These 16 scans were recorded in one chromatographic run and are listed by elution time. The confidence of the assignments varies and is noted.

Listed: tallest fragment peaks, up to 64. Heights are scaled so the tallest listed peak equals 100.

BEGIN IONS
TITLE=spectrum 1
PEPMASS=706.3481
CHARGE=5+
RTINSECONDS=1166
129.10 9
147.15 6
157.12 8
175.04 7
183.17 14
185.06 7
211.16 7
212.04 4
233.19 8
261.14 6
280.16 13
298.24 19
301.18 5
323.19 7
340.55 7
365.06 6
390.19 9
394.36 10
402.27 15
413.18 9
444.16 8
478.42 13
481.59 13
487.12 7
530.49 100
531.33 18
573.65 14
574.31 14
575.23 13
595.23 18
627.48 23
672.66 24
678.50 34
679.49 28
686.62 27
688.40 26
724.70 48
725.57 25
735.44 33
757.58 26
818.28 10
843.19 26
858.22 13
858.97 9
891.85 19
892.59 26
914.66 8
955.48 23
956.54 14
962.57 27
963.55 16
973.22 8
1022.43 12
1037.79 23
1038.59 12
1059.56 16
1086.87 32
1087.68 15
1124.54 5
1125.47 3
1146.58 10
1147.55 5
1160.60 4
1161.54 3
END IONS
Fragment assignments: 147.15 (y1); 413.18 (y3); 340.55 (y6^2); 962.57 (y9); 1059.56 (y10); 530.49 (y10^2); 1146.58 (y11); 301.18 (b3); 735.44 (b13^2); 595.23 (b16^3); 627.48 (b17^3); 1022.43 (b18^2); 129.10 (y1-H2O); 843.19 (b16-H3PO4^2); 973.22 (b18-H3PO4^2); 1037.79 (b19-H3PO4^2); 891.85 (b16^2 or b17-H3PO4^2); 1086.87 (y20^2 or b19^2); 963.55 (y9 M+1); 1147.55 (y11 M+1)
Sequence: GSRPGKS[Phospho]PERSHIPSEPYEPISPPQGPAVHEK
Posterior probability: 70%
Other candidates: GSRPGKSPERS[Phospho]HIPSEPYEPISPPQGPAVHEK [10%]; anything else [20%]
Same sequence; the site is what is uncertain.
Taxon: Mus musculus

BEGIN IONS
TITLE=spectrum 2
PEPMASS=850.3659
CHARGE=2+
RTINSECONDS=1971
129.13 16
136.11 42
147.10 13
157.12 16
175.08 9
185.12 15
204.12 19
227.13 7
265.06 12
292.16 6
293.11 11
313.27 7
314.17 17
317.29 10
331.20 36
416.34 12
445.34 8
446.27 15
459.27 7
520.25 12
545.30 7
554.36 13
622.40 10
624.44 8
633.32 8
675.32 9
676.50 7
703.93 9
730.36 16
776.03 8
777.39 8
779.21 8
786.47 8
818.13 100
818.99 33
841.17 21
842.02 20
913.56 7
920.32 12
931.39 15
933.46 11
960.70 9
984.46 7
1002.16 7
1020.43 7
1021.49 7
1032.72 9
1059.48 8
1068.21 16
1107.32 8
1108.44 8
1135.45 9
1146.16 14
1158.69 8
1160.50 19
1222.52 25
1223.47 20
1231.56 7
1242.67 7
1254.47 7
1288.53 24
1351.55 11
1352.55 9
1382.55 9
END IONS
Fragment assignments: 147.10 (y1); 331.20 (y3); 446.27 (y4); 545.30 (y5); 777.39 (y7); 1020.43 (y9); 1135.45 (y10); 1222.52 (y11); 1351.55 (y12); 185.12 (b2); 129.13 (y1-H2O); 313.27 (y3-H2O); 314.17 (y3-NH3); 459.27 (b4-H2O); 157.12 (a2); 841.17 (p-H2O^2); 136.11 (imm Y); 1223.47 (y11 M+1); 1352.55 (y12 M+1)
Sequence: ALYESDENCEVDPSK picked at isotope +1
Posterior probability: 99%
Mods: none
Chemical formula: C70H107N17O30S
Calculated mass: 1697.7090 Da

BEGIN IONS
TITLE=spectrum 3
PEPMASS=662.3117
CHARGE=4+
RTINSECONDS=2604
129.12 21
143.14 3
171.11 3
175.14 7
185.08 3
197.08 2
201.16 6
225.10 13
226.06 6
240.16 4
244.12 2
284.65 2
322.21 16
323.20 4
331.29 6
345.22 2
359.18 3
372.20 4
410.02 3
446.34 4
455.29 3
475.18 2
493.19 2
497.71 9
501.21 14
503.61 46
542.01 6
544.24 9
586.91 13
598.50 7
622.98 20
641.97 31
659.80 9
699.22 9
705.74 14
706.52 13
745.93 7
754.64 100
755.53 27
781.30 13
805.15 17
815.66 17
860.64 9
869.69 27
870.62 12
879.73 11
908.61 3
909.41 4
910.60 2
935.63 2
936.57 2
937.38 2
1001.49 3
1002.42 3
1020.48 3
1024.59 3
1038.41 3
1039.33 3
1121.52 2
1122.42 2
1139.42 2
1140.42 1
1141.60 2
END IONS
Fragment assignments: 175.14 (y1); 322.21 (y2); 542.01 (y9^2); 598.50 (y10^2); 641.97 (y11^2); 705.74 (y12^2); 754.64 (y13^2); 503.61 (y13^3); 805.15 (y14^2); 869.69 (y15^2); 225.10 (b2); 372.20 (b3); 501.21 (b4); 781.30 (b6); 909.41 (b7); 455.29 (b7^2); 1038.41 (b8); 1139.42 (b9); 860.64 (y15-H2O^2); 1121.52 (b9-H2O); 197.08 (a2); 622.98 (y16^3 or b16-H2O^3); 910.60 (b7 M+1); 1140.42 (b9 M+1)
Sequence: SHFEC[Trioxidation]EKETPQSLAFTRGEVFR
Posterior probability: 85%
Other candidates: anything else [15%]
Mods: trioxidation on C5
Chemical formula: C114H172N32O39S
Calculated mass: 2645.2180 Da
Taxon: Mus musculus

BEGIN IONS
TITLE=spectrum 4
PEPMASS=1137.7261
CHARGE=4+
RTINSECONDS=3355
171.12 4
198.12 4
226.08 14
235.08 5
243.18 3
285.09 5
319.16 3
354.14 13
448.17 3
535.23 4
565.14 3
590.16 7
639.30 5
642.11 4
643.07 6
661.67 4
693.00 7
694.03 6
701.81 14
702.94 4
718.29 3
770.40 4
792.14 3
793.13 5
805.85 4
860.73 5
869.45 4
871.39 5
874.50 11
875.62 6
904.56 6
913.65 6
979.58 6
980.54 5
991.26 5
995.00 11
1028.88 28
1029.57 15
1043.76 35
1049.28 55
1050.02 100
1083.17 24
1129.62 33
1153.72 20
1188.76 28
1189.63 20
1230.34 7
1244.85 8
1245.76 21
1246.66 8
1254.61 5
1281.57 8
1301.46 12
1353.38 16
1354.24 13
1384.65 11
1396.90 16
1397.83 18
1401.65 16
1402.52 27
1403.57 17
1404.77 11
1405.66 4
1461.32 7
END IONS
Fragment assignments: 319.16 (y3); 448.17 (y4); 979.58 (y16^2); 1188.76 (y20^2); 1353.38 (y23^2); 1396.90 (y24^2); 1049.28 (y27^3); 1083.17 (y28^3); 235.08 (b2); 871.39 (b8); 1129.62 (b10); 565.14 (b10^2); 1230.34 (b11); 1301.46 (b12); 1402.52 (b13); 701.81 (b13^2); 1384.65 (b13-H2O); 1043.76 (y17^2 or y27-NH3^3); 1403.57 (b13 M+1)
Sequence: SM[Oxidation]ANEANHEETATPQQSSELASMEMNESSRWTEEEMETAK picked at isotope +1
Posterior probability: 50%
Other candidates: SM[Oxidation]ANEANHEETATPQQ[Deamidated]SSELASMEMNESSRWTEEEMETAK [15%]; SM[Oxidation]ANEANHEETATPQ[Deamidated]QSSELASMEMNESSRWTEEEMETAK [5%]; SM[Oxidation]ANEANHEETATPQQSSELASMEMN[Deamidated]ESSRWTEEEMETAK [5%]; anything else [25%]

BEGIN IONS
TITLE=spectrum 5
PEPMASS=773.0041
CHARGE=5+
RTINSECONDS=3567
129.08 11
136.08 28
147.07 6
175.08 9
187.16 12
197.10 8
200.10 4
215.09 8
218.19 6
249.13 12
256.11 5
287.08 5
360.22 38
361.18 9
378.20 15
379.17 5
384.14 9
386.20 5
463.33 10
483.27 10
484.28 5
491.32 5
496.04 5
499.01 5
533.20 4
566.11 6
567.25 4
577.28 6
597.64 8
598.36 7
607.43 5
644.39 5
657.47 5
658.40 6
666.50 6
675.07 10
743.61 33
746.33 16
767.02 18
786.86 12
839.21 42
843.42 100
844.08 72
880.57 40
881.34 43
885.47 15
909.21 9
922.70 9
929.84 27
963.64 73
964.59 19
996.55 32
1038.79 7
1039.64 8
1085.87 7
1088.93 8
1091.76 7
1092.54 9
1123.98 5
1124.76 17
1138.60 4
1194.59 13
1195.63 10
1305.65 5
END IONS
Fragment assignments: 175.08 (y1); 533.20 (y5); 996.55 (y10); 1194.59 (y12); 666.50 (y13^2); 743.61 (y15^2); 843.42 (y17^2); 922.70 (y19^2); 880.57 (y26^3); 215.09 (b2); 378.20 (b3); 491.32 (b4); 287.08 (y2-NH3); 197.10 (b2-H2O); 360.22 (b3-H2O); 187.16 (a2); 463.33 (a4); 746.33 (y8 or b7); 786.86 (y16^2 or b14^2); 136.08 (imm Y); 361.18 (b3-H2O M+1); 379.17 (b3 M+1); 1195.63 (y12 M+1)
Sequence: ITYIPGTQVTFPPRPYNAASLSPGHPTHLAAAASAER picked at isotope +1
Posterior probability: 95%
Mods: none
Chemical formula: C174H267N49O51
Calculated mass: 3858.9806 Da
Taxon: Mus musculus

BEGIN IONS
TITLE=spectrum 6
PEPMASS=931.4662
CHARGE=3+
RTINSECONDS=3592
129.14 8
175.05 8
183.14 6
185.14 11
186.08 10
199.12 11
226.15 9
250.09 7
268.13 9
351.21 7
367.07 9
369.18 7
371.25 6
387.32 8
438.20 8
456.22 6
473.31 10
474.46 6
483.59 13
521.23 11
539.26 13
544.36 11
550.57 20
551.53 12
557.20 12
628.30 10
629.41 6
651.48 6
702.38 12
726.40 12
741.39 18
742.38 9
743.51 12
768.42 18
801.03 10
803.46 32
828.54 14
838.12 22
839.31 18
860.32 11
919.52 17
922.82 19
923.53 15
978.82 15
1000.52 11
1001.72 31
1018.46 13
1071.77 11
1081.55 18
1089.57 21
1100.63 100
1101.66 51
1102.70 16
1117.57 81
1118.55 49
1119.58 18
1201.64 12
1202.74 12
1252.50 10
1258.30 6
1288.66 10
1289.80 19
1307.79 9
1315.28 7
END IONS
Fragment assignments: 175.05 (y1); 473.31 (y4); 544.36 (y5); 702.38 (y7); 803.46 (y8); 1100.63 (y11); 1201.64 (y12); 1288.66 (y13); 838.12 (y17^2); 628.30 (b5); 741.39 (b6); 371.25 (b6^2); 828.54 (b7); 1018.46 (b9); 1117.57 (b10); 651.48 (b12^2); 456.22 (y4-NH3); 268.13 (b2-NH3); 1000.52 (b9-H2O); 743.51 (b14-H2O^2); 129.14 (a1); 742.38 (b6 M+1); 1101.66 (y11 M+1); 1118.55 (b10 M+1); 1202.74 (y12 M+1)
Sequence: RQDDLISCSVPSTTSTPTVTSAAGLQR picked at isotope +1
Posterior probability: 99%
Mods: none
Chemical formula: C114H195N35O44S
Calculated mass: 2790.3818 Da
Taxon: Mus musculus

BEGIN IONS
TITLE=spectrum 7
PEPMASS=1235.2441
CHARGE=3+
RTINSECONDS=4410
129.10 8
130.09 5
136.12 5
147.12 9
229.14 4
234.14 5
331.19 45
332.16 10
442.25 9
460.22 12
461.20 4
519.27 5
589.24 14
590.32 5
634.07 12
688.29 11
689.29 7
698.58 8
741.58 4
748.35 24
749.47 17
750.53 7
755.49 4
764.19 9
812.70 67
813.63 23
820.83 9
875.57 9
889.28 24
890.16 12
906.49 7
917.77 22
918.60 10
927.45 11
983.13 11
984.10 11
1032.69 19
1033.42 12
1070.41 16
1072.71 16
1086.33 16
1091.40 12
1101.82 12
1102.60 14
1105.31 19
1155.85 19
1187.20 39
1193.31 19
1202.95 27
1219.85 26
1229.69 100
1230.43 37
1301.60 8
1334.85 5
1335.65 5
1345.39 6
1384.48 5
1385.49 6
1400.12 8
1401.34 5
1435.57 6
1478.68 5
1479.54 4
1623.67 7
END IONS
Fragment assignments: 147.12 (y1); 234.14 (y2); 331.19 (y3); 460.22 (y4); 589.24 (y5); 688.29 (y6); 906.49 (y8); 1032.69 (y18^2); 1478.68 (y26^2); 820.83 (b14^2); 917.77 (b16^2); 1091.40 (b19^2); 1155.85 (b20^2); 1219.85 (b21^2); 1400.12 (b24^2); 1435.57 (b25^2); 129.10 (y1-H2O); 442.25 (y4-H2O); 1623.67 (b14-NH3); 136.12 (imm Y); 461.20 (y4 M+1); 590.32 (y5 M+1)
Sequence: N[Deamidated]GSFWRPPPLNPYLHGMSEEQETEAFVEEPSK
Posterior probability: 45%
Other candidates: NGSFWRPPPLN[Deamidated]PYLHGMSEEQETEAFVEEPSK [15%]; NGSFWRPPPLNPYLHGMSEEQETEAFVEEPSK picked at isotope +1 [10%]; anything else [30%]

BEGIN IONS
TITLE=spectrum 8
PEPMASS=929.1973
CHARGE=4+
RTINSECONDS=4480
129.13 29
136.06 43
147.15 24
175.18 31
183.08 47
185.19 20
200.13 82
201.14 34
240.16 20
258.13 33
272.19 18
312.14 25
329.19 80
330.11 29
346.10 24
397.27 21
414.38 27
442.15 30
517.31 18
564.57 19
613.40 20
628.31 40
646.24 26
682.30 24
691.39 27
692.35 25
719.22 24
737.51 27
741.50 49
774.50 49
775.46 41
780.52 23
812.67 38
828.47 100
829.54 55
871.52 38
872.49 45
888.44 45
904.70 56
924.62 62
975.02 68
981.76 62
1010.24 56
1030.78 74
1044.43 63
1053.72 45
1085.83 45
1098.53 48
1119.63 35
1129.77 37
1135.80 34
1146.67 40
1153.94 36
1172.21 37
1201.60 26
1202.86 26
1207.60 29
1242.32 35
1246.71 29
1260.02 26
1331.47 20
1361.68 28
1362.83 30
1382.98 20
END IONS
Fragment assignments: 147.15 (y1); 397.27 (y3); 741.50 (y7); 828.47 (y8); 1044.43 (y10); 1246.71 (y12); 1361.68 (y13); 613.40 (y17^3); 1331.47 (y25^2); 1172.21 (y33^3); 200.13 (b2); 329.19 (b3); 442.15 (b4); 129.13 (y1-H2O); 183.08 (b2-NH3); 312.14 (b3-NH3); 924.62 (p-H2O^4); 136.06 (imm Y); 829.54 (y8 M+1); 1362.83 (y13 M+1)
Sequence: AQELSYTSATTTDQHGLAEFSIDTTCISGSSLHIK picked at isotope +1
Posterior probability: 90%
Mods: none
Chemical formula: C158H250N42O59S
Calculated mass: 3711.7574 Da
Taxon: Mus musculus

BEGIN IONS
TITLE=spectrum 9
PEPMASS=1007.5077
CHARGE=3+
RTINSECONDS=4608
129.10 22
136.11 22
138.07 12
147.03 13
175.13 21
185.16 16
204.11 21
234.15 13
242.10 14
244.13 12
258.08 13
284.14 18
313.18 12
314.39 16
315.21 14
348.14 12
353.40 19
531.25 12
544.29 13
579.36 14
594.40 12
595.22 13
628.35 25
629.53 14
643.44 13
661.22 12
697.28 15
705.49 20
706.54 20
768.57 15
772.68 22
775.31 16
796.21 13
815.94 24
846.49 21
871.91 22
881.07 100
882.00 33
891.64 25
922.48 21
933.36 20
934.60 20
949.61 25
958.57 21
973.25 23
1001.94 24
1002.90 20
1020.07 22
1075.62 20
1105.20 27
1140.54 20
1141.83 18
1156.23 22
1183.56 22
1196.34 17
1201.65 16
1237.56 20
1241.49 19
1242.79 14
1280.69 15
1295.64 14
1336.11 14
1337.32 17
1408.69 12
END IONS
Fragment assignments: 147.03 (y1); 234.15 (y2); 348.14 (y3); 661.22 (y6); 949.61 (y10); 1183.56 (y12); 1408.69 (y14); 881.07 (y18^2); 129.10 (y1-H2O); 531.25 (y5-NH3); 643.44 (y6-H2O); 1140.54 (b11-H2O)
Sequence: QSVVPSQSLMTTPPASPQSFGSGSLSINSK picked at isotope +1
Posterior probability: 90%
Mods: none
Chemical formula: C129H211N35O46S
Calculated mass: 3018.4968 Da
Taxon: Mus musculus

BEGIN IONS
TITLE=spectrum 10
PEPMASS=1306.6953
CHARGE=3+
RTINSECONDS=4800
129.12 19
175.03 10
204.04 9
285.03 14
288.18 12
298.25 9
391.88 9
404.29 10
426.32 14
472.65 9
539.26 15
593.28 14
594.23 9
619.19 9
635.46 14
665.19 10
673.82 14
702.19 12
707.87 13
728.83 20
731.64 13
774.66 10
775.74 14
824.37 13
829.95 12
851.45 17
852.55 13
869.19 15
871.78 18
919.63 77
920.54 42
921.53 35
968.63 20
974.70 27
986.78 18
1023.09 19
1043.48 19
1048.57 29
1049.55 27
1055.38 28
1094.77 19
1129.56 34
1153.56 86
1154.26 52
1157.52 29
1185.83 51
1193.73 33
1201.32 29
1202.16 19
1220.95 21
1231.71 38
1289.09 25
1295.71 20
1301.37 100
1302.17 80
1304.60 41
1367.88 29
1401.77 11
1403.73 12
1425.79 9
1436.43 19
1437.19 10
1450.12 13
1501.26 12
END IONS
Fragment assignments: 175.03 (y1); 539.26 (y4); 919.63 (y8); 1048.57 (y9); 1185.83 (y10); 731.64 (y12^2); 1153.56 (y20^2); 1401.77 (y25^2); 871.78 (b16^2); 1301.37 (b24-H2O^2); 288.18 (y2 or b3); 635.46 (b6 or y5-NH3); 920.54 (y8 M+1)
Sequence: TGELPHLRNPDILVGENDLTALSYLHEPAVLHNLR picked at isotope +1
Posterior probability: 60%
Other candidates: TGELPHLRN[Deamidated]PDILVGENDLTALSYLHEPAVLHNLR [15%]; TGELPHLRNPDILVGEN[Deamidated]DLTALSYLHEPAVLHNLR [5%]; anything else [20%]
Taxon: Mus musculus

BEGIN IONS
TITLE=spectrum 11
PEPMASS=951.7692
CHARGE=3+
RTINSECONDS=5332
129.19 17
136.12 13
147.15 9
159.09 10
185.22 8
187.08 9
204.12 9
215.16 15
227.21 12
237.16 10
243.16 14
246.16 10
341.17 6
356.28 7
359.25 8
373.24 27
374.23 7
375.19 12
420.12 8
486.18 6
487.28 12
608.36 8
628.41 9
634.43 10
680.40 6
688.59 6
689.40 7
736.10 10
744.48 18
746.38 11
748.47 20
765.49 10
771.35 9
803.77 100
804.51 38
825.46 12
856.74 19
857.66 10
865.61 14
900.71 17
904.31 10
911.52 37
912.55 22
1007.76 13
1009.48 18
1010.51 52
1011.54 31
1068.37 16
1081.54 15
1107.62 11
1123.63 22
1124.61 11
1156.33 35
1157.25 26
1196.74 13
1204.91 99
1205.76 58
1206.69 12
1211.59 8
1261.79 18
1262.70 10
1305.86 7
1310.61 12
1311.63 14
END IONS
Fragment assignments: 147.15 (y1); 373.24 (y3); 487.28 (y4); 634.43 (y5); 748.47 (y6); 911.52 (y7); 1010.51 (y8); 1123.63 (y9); 1305.86 (y22^2); 243.16 (b2); 1211.59 (b10); 1310.61 (b11); 865.61 (b15^2); 129.19 (y1-H2O); 356.28 (y3-NH3); 215.16 (a2); 136.12 (imm Y); 374.23 (y3 M+1); 912.55 (y7 M+1); 1011.54 (y8 M+1); 1124.61 (y9 M+1)
Sequence: LEPEPHFDDMVTCSQIVYNFNPEK picked at isotope +1
Posterior probability: 90%
Mods: none
Chemical formula: C127H186N30O41S2
Calculated mass: 2851.2833 Da
Taxon: Mus musculus

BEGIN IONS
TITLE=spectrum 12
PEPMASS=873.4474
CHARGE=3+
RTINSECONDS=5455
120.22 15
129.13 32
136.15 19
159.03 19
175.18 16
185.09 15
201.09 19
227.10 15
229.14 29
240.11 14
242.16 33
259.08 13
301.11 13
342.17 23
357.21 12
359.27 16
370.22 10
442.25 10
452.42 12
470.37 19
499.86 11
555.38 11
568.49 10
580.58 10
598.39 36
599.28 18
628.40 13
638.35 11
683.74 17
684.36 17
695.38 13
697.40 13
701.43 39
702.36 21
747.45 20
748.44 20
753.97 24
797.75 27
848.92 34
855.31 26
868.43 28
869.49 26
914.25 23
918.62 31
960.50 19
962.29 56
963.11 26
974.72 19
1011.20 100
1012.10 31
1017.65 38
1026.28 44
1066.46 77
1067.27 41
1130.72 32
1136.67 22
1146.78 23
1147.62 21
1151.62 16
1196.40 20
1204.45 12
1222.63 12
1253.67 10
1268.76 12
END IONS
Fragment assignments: 175.18 (y1); 701.43 (y7); 868.43 (y8); 555.38 (y10^2); 683.74 (y13^2); 918.62 (y17^2); 1011.20 (y19^2); 797.75 (y22^3); 229.14 (b2); 342.17 (b3); 470.37 (b4); 598.39 (b5); 1222.63 (b23^2); 1268.76 (y13-H3PO4); 962.29 (y19-H3PO4^2); 1026.28 (y20-H3PO4^2); 1146.78 (y22-H3PO4^2); 638.35 (b6-NH3); 1136.67 (b21-H2O^2); 201.09 (a2); 442.25 (y9-H3PO4^2 or a4); 599.28 (b5 M+1); 702.36 (y7 M+1)
Sequence: LDLQQGQDLLQGLSKLS[Phospho]PSTSGPR
Posterior probability: 98%
Mods: phosphorylation on S17
Chemical formula: C108H185N32O41P
Calculated mass: 2617.3113 Da
Taxon: Mus musculus

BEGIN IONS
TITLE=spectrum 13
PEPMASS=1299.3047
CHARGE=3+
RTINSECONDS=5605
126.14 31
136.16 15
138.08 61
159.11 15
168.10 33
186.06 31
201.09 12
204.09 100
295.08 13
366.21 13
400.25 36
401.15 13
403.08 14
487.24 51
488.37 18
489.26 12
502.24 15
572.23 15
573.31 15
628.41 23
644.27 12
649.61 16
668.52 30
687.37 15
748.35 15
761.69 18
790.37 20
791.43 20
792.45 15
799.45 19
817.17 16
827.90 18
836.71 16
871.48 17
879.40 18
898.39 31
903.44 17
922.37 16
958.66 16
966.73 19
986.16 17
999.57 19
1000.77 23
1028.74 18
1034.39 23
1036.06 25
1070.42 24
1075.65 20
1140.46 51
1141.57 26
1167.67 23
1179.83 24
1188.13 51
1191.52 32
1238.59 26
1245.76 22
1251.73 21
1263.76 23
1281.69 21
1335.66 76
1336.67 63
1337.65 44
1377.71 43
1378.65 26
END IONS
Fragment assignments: 204.09 (y2); 400.25 (y4); 487.24 (y5); 687.37 (y7); 790.37 (y8); 903.44 (y9); 1075.65 (y11); 1238.59 (y12); 1335.66 (y13); 668.52 (y13^2); 799.45 (b8); 898.39 (b9); 999.57 (b10); 1263.76 (b12); 1377.71 (b13); 966.73 (b18^2); 186.06 (y2-H2O); 136.16 (imm Y); 159.11 (imm W); 401.15 (y4 M+1); 488.37 (y5 M+1); 1336.67 (y13 M+1); 1378.65 (b13 M+1)
Sequence: VFSVGTHAVTTYNPNTLEVTNQWPYGDICSISPVGK picked at isotope +1
Posterior probability: 40%
Other candidates: VFSVGTHAVTTYNPN[Deamidated]TLEVTNQWPYGDICSISPVGK [20%]; VFSVGTHAVTTYNPNTLEVTN[Deamidated]QWPYGDICSISPVGK [15%]; VFSVGTHAVTTYN[Deamidated]PNTLEVTNQWPYGDICSISPVGK [10%]; anything else [15%]
The 1 Da shift has two readings: isotope or deamidation.
Taxon: Mus musculus

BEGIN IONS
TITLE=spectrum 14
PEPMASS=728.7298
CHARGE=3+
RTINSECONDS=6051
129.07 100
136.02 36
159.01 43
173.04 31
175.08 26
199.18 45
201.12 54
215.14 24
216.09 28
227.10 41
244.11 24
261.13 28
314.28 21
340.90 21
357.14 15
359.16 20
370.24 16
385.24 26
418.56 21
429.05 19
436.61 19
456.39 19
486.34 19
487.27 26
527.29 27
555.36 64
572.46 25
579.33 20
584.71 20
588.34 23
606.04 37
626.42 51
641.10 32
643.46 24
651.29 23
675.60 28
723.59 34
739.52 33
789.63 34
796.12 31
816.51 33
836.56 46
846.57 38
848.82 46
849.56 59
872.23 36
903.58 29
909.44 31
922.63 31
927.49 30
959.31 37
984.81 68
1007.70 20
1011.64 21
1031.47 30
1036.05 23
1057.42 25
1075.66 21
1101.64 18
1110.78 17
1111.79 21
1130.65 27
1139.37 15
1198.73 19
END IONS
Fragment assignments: 261.13 (y2); 588.34 (y5); 675.60 (y6); 555.36 (y10^2); 848.82 (y15^2); 984.81 (y18^2); 216.09 (b2); 487.27 (b5); 846.57 (b8); 129.07 (y1-H2O); 357.14 (b4-NH3); 789.63 (b15-H2O^2); 244.11 (b5^2 or y2-NH3)
Sequence: SKASLPDFLDHIIASVVENK picked at isotope +1
Posterior probability: 99%
Mods: none
Chemical formula: C98H159N25O31
Calculated mass: 2182.1634 Da
Taxon: Mus musculus

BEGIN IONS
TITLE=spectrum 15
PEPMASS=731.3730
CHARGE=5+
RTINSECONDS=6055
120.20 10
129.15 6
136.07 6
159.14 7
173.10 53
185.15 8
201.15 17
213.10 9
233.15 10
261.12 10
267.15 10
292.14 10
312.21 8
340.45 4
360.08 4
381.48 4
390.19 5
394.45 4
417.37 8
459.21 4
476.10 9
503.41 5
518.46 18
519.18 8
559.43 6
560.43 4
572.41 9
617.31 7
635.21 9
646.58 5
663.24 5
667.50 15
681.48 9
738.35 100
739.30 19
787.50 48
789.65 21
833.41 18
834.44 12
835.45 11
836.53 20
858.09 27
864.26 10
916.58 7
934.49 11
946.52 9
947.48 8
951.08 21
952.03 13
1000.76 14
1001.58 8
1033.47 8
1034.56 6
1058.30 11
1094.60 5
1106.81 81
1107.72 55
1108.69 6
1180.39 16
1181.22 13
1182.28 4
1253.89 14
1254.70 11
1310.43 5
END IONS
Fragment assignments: 476.10 (y4); 681.48 (y11^2); 789.65 (y13^2); 858.09 (y14^2); 951.08 (y15^2); 1000.76 (y16^2); 667.50 (y16^3); 1058.30 (y17^2); 1106.81 (y18^2); 738.35 (y18^3); 1180.39 (y19^2); 787.50 (y19^3); 1253.89 (y20^2); 1310.43 (y21^2); 201.15 (b2); 934.49 (b9); 1033.47 (b10); 459.21 (y4-NH3); 916.58 (b9-H2O); 173.10 (a2); 120.20 (imm F); 159.14 (imm W); 1034.56 (b10 M+1)
Sequence: TVPAHVETVVLFFPDVWHCLPTRSEWETLSR picked at isotope +1
Posterior probability: 80%
Other candidates: anything else [20%]

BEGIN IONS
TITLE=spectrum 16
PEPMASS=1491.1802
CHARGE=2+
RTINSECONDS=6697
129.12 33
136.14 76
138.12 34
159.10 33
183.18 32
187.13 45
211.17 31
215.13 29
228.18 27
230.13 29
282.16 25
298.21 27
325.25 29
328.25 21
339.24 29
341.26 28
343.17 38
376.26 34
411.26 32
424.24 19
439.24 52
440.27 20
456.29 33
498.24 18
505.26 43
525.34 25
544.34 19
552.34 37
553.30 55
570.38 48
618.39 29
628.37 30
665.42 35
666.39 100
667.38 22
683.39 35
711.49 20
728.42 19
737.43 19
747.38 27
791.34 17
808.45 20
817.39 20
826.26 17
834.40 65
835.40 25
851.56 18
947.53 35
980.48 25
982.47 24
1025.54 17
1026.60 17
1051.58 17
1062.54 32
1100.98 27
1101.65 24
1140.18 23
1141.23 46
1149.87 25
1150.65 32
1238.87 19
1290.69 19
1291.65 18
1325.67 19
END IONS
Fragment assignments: 376.26 (y3); 505.26 (y4); 618.39 (y5); 747.38 (y6); 834.40 (y7); 947.53 (y8); 1062.54 (y9); 1290.69 (y11); 1101.65 (y19^2); 230.13 (b2); 343.17 (b3); 456.29 (b4); 570.38 (b5); 683.39 (b6); 851.56 (b8); 817.39 (y7-NH3); 1100.98 (y20-H3PO4^2); 325.25 (b3-H2O); 439.24 (b4-NH3); 552.34 (b5-H2O); 553.30 (b5-NH3); 665.42 (b6-H2O); 666.39 (b6-NH3); 440.27 (b4-NH3 M+1); 667.38 (b6-NH3 M+1); 835.40 (y7 M+1); 1291.65 (y11 M+1)
Sequence: QTLINIPALNDSDS[Phospho]EVEDISEIESNR
Posterior probability: 55%
Other candidates: QTLINIPALNDS[Phospho]DSEVEDISEIESNR [30%]
Same sequence; the site is what is uncertain.
Taxon: Mus musculus

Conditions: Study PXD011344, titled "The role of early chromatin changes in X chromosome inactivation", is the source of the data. The sample originates from Mus musculus. Conditions of this sample: strain: TX1072 female embryonic stem cell line or derived clone; material: embryonic stem cell nuclear extract; extract: anti-FLAG immunoprecipitation, on-bead digest. Protease used: trypsin. MS2 spectra: HCD, acquired on Orbitrap Fusion. Fragment masses are of low resolution, good to about 0.5 m/z.